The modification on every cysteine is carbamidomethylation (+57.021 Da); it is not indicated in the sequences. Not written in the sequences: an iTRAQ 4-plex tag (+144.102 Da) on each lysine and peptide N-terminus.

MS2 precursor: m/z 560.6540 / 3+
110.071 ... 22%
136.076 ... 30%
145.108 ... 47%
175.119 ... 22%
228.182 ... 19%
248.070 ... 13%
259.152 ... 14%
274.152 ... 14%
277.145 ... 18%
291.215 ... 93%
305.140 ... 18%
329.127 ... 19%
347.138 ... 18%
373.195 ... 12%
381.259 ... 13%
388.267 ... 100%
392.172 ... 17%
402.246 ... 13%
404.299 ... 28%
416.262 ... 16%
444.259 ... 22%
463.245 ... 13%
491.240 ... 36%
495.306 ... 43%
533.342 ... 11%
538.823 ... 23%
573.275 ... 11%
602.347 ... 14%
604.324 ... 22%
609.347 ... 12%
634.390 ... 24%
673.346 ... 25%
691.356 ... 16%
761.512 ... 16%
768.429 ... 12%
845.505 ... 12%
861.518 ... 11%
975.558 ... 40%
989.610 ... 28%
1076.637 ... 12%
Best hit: CSVLSPMTKPK [firm, 99%]
Formula: C65[13C]9H130N17[15N]3O19S2
Calculated monoisotopic mass: 1678.9476 Da
Matched intensity: 59%
Bonds covered: 8 of 10
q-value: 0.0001
Protein: Ciliary microtubule inner protein 2A (Cimip2a, Q9D4K5)
Protein positions: 53-63
Measured neutral mass: 1678.940 Da
Cleavage: one end was not made by the enzyme
Interpreted peaks:
110.071 ... 22% "n/a"
136.076 ... 30% "n/a"
145.108 ... 47% "whole tag"
175.119 ... 22% "n/a"
228.182 ... 19% "n/a"
248.070 ... 13% "n/a"
259.152 ... 14% "n/a"
274.152 ... 14% "n/a"
277.145 ... 18% "a1"
291.215 ... 93% "y1"
305.140 ... 18% "b1"
329.127 ... 19% "n/a"
347.138 ... 18% "n/a"
373.195 ... 12% "n/a"
381.259 ... 13% "y4++"
388.267 ... 100% "y2"
392.172 ... 17% "b2"
402.246 ... 13% "n/a"
404.299 ... 28% "n/a"
416.262 ... 16% "n/a"
444.259 ... 22% "n/a"
463.245 ... 13% "a3"
491.240 ... 36% "b3"
495.306 ... 43% "y6++"
533.342 ... 11% "n/a"
538.823 ... 23% "y7++"
573.275 ... 11% "n/a"
602.347 ... 14% "int PMTK"
604.324 ... 22% "b4"
609.347 ... 12% "n/a"
634.390 ... 24% "n/a"
673.346 ... 25% "b5-H2O"
691.356 ... 16% "b5"
761.512 ... 16% "y4"
768.429 ... 12% "n/a"
845.505 ... 12% "n/a"
861.518 ... 11% "n/a"
975.558 ... 40% "n/a"
989.610 ... 28% "y6"
1076.637 ... 12% "y7"

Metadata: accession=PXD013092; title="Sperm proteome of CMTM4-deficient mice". The sample analysed here came from Mus musculus. Sample details: material: sperm; itraq mix: Cmtm4 knockout and wild type. Digestion: trypsin. Note that the instrument was Q Exactive.